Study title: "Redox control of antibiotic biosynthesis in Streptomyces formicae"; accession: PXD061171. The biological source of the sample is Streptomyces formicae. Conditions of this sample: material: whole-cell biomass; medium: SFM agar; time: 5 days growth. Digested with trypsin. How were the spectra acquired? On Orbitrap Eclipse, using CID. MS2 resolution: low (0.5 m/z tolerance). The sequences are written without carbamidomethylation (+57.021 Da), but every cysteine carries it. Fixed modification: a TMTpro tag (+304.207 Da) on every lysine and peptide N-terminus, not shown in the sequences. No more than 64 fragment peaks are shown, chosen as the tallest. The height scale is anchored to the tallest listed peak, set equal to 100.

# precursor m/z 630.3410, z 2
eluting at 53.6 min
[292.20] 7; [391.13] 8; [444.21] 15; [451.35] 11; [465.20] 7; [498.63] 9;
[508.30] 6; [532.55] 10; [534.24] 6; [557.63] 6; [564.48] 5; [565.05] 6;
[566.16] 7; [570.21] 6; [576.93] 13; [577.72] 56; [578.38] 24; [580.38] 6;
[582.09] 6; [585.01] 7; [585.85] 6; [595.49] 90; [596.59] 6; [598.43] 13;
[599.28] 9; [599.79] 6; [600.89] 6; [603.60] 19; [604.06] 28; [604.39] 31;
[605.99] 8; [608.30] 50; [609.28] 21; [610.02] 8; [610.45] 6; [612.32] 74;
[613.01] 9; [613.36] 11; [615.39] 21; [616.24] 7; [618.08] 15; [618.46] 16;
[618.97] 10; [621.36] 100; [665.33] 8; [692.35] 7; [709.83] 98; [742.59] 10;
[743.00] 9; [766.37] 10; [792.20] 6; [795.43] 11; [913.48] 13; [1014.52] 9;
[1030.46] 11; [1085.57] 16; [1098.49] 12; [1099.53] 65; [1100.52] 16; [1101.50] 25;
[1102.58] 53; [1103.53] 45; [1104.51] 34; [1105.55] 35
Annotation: y5 at 595.49 | y7 at 795.43 | b1 at 465.20 | b2 at 566.16 | b3 at 665.33 | b4 at 766.37 | b5 at 913.48 | b6 at 1014.52 | b7 at 1085.57 | y5-NH3 at 578.38 | prec-H2O^2+ at 621.36 | y5 M+1 at 596.59
Best candidate: CTVTFTAR - near certain, 99%
Precursor mass error: +0.8 ppm
Explained intensity: 23%
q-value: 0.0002
Taxon: Streptomyces formicae
Neutral mass: 1258.667 Da
Residues the ladder does not order: none